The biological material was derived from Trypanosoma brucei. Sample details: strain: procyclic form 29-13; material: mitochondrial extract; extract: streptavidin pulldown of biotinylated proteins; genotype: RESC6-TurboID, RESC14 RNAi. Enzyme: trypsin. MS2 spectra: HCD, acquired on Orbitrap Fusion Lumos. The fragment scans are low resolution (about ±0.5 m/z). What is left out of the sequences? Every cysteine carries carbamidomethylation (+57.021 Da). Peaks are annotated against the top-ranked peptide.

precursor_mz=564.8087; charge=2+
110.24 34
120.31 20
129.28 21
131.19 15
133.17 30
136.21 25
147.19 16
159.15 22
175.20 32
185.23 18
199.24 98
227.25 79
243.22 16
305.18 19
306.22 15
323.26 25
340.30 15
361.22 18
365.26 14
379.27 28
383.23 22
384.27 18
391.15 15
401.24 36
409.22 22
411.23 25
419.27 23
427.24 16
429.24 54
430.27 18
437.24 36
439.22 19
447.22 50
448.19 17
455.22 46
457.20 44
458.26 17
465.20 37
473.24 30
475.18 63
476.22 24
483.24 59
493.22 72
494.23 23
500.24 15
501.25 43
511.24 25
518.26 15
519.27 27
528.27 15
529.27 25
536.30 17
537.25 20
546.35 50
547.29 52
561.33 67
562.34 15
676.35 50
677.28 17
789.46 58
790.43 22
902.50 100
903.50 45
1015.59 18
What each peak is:
175.20,y(1) +R
401.24,y(3) +PE
561.33,y(4) +C
676.35,y(5) +D
789.46,y(6) +L
902.50,y(7) +L
1015.59,y(8) +L
227.25,b(2) +IL
340.30,b(3) +L
383.23,y(3)-H2O
199.24,a(2)
562.34,y(4) M+1
677.28,y(5) M+1
790.43,y(6) M+1
903.50,y(7) M+1
Possible identities:
  ILLLDCPER | 99%
Mods: only the fixed ones
Chemical formula: C49H85N13O15S
Calculated mass: 1127.6009 Da
Error: +1.7 ppm
Share of listed intensity explained: 33%
Bonds covered: 7 of 8
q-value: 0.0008
Protein match: Uncharacterized protein (Tb07.8P12.850, Q57TZ8)
Location: 267-275
Taxon: Trypanosoma brucei
Residues whose order the peaks leave open: P7-E8